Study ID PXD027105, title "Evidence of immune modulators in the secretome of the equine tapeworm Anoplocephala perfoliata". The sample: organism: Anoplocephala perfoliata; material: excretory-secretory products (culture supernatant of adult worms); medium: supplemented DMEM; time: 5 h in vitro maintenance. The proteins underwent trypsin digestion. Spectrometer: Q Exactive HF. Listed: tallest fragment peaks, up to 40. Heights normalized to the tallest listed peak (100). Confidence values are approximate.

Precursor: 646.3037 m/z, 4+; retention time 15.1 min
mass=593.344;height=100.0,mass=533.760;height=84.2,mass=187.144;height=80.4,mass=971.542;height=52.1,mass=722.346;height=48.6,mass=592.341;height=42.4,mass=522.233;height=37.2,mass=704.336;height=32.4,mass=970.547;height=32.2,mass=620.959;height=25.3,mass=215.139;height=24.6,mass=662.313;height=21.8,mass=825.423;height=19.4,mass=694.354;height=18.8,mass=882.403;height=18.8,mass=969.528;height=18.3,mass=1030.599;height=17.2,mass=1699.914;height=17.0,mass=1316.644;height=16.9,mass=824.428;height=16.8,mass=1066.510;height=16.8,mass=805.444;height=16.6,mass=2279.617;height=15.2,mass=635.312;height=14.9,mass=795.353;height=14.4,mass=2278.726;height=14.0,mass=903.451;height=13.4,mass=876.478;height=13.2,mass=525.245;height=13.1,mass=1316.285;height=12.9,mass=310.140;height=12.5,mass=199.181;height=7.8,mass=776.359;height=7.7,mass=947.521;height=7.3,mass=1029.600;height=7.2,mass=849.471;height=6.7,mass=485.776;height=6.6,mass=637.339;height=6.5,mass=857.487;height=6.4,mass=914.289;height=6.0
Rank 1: RSYDISPPDLDAADPNSAHNDRR, 90%
Modified residues: none; Molecular formula: C106H164N36O40; Precursor mass error: -1.9 ppm; Matched intensity: 37%; Order not fixed by the main ion series: R1-D4, P8-D9, L10-D11, A12-D14, P15-R23
Marked peaks:
ion	m/z
internal PPD	310.140
b4	522.233
y9-NH3 2+	525.245
y9 2+	533.760
y17 3+	620.959
b5	635.312
y12 2+	662.313
a6	694.354
b6-H2O	704.336
b6	722.346
y14 2+	776.359
y16 2+	882.403
y9	1066.510